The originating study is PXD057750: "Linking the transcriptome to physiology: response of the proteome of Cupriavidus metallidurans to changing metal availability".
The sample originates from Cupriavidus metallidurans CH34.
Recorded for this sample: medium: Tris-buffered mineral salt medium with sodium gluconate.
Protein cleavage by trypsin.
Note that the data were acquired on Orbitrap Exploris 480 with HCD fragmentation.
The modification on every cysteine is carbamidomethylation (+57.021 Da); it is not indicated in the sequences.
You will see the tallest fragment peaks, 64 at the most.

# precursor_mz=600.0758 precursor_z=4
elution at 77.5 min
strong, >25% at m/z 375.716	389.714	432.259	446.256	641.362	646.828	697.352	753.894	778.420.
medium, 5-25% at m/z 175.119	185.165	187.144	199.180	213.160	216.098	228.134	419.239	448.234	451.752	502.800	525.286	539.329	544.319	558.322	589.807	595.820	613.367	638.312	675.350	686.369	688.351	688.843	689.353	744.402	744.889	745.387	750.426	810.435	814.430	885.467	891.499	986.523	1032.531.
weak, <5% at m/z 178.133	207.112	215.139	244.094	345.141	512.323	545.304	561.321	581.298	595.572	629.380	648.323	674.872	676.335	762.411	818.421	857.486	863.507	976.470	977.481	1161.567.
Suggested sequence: LLREEHLLTNEFAQQRPFR - near certain, 99%
Error: +1.2 ppm
Share of listed intensity explained: 72%
Backbone bonds with an ion: 11 of 18
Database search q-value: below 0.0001
Taxon: Cupriavidus metallidurans
Neutral mass: 2396.274 Da
Residues whose order the peaks leave open: L1-E4, A13-R16, P17-F18
Assignments: 697.352 (y11++); 389.714 (b6++); 753.894 (y12++); 778.420 (b6); 646.828 (y10++); 641.362 (b5); 446.256 (b7++); 175.119 (y1); 525.286 (y8++); 810.435 (y13++); 419.239 (y3); 745.387 (y12-NH3++); 589.807 (y9++); 187.144 (internal-LT-CO); 885.467 (y7-NH3); 216.098 (internal-TN); 199.180 (a2); 814.430 (y6-NH3); 750.426 (a6); 891.499 (b7); 686.369 (y5-NH3); 595.820 (prec-NH3++++); 1032.531 (y8-NH3); 613.367 (a5); 451.752 (y7++); 502.800 (b8++); 688.843 (y11-NH3++); 744.889 (y12-H2O++); 688.351 (y11-H2O++); 638.312 (y10-NH3++); 544.319 (b9-H2O++); 215.139 (internal-LT); 244.094 (internal-NE); 512.323 (b4); 863.507 (a7); 345.141 (internal-TNE); 595.572 (prec-H2O++++); 581.298 (y9-NH3++)